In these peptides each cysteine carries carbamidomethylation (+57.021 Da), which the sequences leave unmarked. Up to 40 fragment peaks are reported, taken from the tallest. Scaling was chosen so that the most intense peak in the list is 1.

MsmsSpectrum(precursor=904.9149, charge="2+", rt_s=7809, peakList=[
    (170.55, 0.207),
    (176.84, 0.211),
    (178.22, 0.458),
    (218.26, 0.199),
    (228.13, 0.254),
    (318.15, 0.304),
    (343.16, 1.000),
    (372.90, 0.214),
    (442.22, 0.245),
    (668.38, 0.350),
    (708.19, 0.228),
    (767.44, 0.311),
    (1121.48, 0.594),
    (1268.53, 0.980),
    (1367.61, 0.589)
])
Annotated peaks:
228.13: b2
343.16: b3
442.22: b4
1121.48: y9
1268.53: y10
1367.61: y11
Proposed peptides:
1. VQDVVFTDEMAHFDR, 90%
Elemental formula: C79H117N21O26S
Error: -2.6 ppm
Intensity explained: 60%
Bond coverage: 5 of 14
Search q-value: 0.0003

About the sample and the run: organism=Homo sapiens. Protein cleavage by trypsin. Which instrument? Orbitrap Fusion Lumos.